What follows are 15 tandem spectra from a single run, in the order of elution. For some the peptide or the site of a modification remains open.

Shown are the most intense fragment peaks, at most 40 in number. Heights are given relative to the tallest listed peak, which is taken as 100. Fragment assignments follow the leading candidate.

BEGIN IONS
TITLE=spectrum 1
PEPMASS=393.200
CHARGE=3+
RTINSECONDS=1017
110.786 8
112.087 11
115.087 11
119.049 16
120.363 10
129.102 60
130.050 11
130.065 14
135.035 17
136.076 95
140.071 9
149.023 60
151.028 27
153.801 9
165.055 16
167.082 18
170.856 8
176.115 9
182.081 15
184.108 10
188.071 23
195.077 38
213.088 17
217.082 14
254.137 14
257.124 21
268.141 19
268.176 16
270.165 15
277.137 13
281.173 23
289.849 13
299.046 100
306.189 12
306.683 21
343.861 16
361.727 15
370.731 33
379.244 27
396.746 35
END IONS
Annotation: none
Matches: no peptide assigned

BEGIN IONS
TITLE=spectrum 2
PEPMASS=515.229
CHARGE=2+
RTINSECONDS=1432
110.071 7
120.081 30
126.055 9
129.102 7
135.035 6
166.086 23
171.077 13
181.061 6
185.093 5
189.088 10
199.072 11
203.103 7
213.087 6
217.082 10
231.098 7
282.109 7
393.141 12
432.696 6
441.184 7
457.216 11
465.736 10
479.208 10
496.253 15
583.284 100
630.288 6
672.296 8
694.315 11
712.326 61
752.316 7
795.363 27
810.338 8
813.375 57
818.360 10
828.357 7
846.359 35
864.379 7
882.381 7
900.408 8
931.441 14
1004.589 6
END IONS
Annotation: 166.086 = y1+ +F, 496.253 = y4+ +RSS, 583.284 = y5+ +S, 712.326 = y6+ +E, 813.375 = y7+ +T, 900.408 = y8+ +S, 217.082 = b2+ +ES, 864.379 = b8+, 694.315 = y6-H2O+, 795.363 = y7-H2O+, 199.072 = b2-H2O+, 672.296 = b6-H2O+, 846.359 = b8-H2O+, 189.088 = a2+, 203.103 = int. TE-CO, 213.087 = int. TE-H2O, 231.098 = int. TE, 120.081 = immonium F
Matches:
#1 ESTESRSSF (very strong)
Chemical formula: C41H64N12O19
Cleavages seen: 6 of 8
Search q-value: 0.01
Protein match: Prelamin-A/C (LMNA, P02545)
Organism: Homo sapiens

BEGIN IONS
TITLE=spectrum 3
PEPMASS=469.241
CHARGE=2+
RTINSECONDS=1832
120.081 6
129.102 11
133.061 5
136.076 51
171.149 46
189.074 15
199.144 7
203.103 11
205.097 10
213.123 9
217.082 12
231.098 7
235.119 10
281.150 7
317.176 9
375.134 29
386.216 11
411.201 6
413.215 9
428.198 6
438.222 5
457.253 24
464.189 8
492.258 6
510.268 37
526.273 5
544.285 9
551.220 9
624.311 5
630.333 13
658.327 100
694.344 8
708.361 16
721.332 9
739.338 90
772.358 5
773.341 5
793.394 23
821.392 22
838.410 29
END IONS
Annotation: 413.215 = y4+, 510.268 = y5+ +P, 624.311 = y6+ +N, 739.338 = y7+ +D, 838.410 = y8+ +V, 199.144 = b2+ +VV, 492.258 = y5-H2O+, 721.332 = y7-H2O+, 171.149 = a2+, 464.189 = int. DNPH
Matches:
#1 VVDNPHSGL (very strong)
Chemical formula: C40H64N12O14
Cleavages seen: 5 of 8
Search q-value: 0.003
Protein match: Voltage-gated potassium channel regulatory subunit KCNG2 (KCNG2, Q9UJ96)
Organism: Homo sapiens

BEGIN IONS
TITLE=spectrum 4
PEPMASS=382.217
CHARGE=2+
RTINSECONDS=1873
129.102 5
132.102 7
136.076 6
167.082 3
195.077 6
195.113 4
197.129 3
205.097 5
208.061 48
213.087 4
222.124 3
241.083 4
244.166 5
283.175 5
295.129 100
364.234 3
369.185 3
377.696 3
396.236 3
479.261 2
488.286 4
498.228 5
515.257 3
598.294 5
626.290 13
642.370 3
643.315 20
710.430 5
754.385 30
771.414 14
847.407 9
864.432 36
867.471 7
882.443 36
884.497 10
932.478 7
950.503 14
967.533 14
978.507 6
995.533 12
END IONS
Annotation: none
Matches: unidentified

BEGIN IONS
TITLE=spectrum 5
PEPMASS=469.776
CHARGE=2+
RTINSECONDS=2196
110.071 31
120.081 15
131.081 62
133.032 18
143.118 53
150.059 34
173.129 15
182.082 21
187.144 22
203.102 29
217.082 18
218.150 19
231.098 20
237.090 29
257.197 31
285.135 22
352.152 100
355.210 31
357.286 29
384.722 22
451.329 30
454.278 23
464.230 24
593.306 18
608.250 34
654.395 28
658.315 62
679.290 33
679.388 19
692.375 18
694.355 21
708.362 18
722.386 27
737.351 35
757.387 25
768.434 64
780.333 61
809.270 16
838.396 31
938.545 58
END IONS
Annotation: 218.150 = y2+ +KA, 355.210 = y3+ +H, 454.278 = y4+ +V, 654.395 = y6+ +SI, 768.434 = y7+ +N, 384.722 = y7++, 143.118 = a2+, 938.545 = precursor+, 110.071 = immonium H
Matches:
#1 GLNSIVHKA (strong)
Chemical formula: C41H71N13O12
Cleavages seen: 5 of 8
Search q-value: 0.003
Protein match: Sterile alpha motif domain-containing protein 9-like (SAMD9L, Q8IVG5)
Organism: Homo sapiens

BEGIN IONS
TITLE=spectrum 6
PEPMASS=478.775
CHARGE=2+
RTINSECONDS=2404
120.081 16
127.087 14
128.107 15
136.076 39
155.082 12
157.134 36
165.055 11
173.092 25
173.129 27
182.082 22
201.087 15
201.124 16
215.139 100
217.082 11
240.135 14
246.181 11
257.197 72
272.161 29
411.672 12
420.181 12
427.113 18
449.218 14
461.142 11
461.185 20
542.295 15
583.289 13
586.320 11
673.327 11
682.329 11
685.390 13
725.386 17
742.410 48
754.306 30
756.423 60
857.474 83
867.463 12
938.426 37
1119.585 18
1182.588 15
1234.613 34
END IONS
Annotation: 215.139 = y2+ +PV, 272.161 = y3+ +G, 756.423 = y7+, 857.474 = y8+ +T, 201.124 = b2+ +VT, 685.390 = b6+, 742.410 = b7+ +G, 725.386 = b7-NH3+, 173.129 = a2+
Matches:
#1 VTKQDLGPV (moderate)

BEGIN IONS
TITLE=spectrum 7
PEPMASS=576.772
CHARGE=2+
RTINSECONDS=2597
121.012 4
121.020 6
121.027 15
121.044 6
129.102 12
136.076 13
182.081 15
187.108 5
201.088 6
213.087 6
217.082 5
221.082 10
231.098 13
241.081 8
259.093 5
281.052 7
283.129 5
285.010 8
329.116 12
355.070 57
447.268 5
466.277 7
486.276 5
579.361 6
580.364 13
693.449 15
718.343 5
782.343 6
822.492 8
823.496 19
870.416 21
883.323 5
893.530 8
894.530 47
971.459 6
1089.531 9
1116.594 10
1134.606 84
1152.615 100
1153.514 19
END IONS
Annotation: none
Matches: none found

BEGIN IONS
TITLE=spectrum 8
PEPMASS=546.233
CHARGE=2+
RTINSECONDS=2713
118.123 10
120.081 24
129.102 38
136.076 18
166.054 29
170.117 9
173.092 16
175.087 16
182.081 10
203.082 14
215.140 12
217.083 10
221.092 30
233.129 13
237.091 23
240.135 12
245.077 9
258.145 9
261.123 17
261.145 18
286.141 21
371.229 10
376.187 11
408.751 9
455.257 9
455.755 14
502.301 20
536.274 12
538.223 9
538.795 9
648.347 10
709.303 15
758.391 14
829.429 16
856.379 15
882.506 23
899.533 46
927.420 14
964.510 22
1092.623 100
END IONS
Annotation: none
Matches: no confident match

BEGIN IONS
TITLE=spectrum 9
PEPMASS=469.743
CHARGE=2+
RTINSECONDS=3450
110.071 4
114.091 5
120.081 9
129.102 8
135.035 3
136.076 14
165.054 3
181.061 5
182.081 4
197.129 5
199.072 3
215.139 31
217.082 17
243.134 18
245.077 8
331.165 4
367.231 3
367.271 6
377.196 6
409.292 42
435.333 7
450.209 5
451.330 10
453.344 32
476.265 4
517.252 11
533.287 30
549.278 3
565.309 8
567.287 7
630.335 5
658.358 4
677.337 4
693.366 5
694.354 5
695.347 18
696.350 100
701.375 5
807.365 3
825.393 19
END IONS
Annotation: 377.196 = y3+ +ARM, 476.265 = y4+ +V, 533.287 = y5+ +G, 696.350 = y6+ +Y, 825.393 = y7+ +E, 243.134 = b2+ +LE, 215.139 = a2+, 136.076 = immonium Y
Matches:
#1 LEYGVARM (very strong)
Chemical formula: C41H67N11O12S
Cleavages seen: 5 of 7
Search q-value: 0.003
Protein match: Phosphatidylinositol-3,5-bisphosphate 3-phosphatase MTMR6 (MTMR6, Q9Y217)
Organism: Homo sapiens

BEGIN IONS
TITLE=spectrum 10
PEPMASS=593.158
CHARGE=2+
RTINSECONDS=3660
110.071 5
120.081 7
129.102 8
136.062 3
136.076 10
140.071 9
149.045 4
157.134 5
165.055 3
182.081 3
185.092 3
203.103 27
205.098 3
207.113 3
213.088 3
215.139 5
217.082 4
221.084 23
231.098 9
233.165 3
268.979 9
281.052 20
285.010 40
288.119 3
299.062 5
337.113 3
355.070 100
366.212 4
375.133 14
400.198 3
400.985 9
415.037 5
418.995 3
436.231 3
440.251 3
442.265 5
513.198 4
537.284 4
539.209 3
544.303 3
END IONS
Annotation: none
Matches: unassigned

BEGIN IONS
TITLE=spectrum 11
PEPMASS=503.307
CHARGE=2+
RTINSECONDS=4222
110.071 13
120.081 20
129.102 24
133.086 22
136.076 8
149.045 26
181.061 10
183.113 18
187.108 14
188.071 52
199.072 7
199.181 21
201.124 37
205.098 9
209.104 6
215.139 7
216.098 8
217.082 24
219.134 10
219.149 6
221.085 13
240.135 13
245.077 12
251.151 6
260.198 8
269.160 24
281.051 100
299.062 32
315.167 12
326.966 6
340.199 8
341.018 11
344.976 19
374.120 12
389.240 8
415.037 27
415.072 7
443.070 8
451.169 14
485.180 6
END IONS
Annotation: none
Matches: none found

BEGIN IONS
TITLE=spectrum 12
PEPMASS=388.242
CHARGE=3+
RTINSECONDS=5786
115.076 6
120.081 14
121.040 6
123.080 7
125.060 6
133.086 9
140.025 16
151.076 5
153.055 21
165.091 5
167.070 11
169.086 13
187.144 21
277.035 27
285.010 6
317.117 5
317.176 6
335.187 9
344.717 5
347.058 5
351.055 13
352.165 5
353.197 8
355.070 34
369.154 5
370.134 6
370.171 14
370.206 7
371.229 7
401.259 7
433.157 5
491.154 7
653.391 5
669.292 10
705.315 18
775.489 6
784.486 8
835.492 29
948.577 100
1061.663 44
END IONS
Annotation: 344.717 = y5++, 835.492 = y6+ +F, 948.577 = y7+ +L, 187.144 = a2+, 120.081 = immonium F
Matches:
#1 LTLFPRRIF (moderate)

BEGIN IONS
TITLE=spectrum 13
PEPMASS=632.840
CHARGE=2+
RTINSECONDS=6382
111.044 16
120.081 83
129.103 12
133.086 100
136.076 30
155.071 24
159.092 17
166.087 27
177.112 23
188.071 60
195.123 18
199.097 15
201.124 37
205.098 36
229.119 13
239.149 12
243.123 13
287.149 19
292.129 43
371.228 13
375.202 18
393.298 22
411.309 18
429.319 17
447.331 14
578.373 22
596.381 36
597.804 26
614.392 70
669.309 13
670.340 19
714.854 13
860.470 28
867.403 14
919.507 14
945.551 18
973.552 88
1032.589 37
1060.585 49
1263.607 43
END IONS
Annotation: 205.098 = y1+ +W, 292.129 = y2+ +S, 919.507 = y8+, 1032.589 = y9+ +L, 860.470 = b8+, 973.552 = b9+ +L, 1060.585 = b10+ +S, 159.092 = immonium W
Matches:
#1 MTLGRTSLLSW (strong)
Chemical formula: C56H93N15O16S
Cleavages seen: 5 of 10
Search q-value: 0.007
Protein match: Mitogen-activated protein kinase kinase kinase kinase 4 (MAP4K4, O95819)
Organism: Homo sapiens

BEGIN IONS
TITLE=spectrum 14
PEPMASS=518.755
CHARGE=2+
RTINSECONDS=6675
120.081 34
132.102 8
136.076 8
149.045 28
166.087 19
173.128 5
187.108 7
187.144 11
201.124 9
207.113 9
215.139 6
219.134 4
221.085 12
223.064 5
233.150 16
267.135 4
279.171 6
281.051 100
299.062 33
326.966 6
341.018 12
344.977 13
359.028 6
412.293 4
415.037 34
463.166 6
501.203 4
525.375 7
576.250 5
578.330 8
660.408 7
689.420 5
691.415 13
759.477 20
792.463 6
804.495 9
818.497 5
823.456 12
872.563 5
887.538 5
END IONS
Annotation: 132.102 = y1+ +L, 233.150 = y2+ +T, 463.166 = b3+ +M(+15.99)EW, 576.250 = b4+ +L, 215.139 = y2-H2O+
Matches:
#1 M(+15.99)EWLVETL (strong)
Chemical formula: C47H73N9O15S
Cleavages seen: 4 of 7
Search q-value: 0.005
Protein match: ADP-ribosylation factor-like protein 1 (ARL1, P40616)
Organism: Homo sapiens

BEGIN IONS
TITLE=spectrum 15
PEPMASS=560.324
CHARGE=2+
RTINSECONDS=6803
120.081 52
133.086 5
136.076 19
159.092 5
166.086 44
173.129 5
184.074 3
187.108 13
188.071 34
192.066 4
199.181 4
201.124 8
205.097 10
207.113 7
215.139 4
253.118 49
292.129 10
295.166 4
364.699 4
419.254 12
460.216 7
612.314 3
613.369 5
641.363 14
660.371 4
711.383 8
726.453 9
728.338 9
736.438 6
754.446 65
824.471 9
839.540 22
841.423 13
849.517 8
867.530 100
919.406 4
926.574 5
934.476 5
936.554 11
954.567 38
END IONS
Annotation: 166.086 = y1+ +F, 253.118 = y2+ +S, 641.363 = b5+, 754.446 = b6+ +L, 867.530 = b7+ +L, 954.567 = b8+ +S, 736.438 = b6-H2O+, 849.517 = b7-H2O+, 936.554 = b8-H2O+, 215.139 = a2+, 613.369 = a5+, 726.453 = a6+, 839.540 = a7+, 926.574 = a8+, 173.129 = int. LS-CO, 201.124 = int. LS, 120.081 = immonium F
Matches:
#1 EIREILLSF (strong)
Chemical formula: C52H86N12O15
Cleavages seen: 4 of 8
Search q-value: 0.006
Protein match: T-complex protein 11-like protein 2 (TCP11L2, Q8N4U5)
Organism: Homo sapiens

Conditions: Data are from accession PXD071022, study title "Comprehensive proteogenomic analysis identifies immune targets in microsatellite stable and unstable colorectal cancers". Source organism: Homo sapiens. Sample conditions: material: primary tumor tissue (large intestine); clinical group: colorectal adenocarcinoma; extract: HLA class I peptides (W6/32 immunoprecipitation). Take into account that no protease digestion was applied to these peptides. The instrument used was Orbitrap Ascend.